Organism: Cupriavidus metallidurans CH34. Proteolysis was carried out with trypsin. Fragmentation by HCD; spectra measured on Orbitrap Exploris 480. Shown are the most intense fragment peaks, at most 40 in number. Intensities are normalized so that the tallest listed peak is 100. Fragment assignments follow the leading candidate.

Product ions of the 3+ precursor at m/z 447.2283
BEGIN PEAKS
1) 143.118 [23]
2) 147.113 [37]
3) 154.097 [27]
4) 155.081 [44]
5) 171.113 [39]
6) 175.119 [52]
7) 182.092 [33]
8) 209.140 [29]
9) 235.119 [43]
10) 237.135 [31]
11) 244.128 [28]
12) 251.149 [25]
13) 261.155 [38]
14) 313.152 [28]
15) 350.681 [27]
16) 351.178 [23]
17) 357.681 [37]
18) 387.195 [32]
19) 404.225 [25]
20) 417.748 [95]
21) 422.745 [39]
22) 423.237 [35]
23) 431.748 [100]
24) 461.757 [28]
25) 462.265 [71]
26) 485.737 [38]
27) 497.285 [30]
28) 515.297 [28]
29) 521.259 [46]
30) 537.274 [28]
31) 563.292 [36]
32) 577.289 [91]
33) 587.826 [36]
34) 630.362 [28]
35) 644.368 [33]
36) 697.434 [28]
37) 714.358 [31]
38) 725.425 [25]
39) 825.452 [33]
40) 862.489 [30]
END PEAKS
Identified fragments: {"y5": 577.289, "y4": 462.265, "y1": 175.119, "y10++": 521.259, "y9++": 485.737, "y6++": 357.681, "b5-H2O": 423.237, "b2-H2O": 182.092, "y6": 714.358, "b6-H2O": 537.274}
Putative peptide: QAVAANAHN[Deamidated]SSLR
P(correct): 99%
Mods: deamidation on N9
Molecular formula: C54H90N20O20
Theoretical neutral mass: 1338.6640 Da
Precursor mass error: -0.7 ppm
Bond coverage: 6 of 12
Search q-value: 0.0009
Species: Cupriavidus metallidurans
Measured neutral mass: 1338.663 Da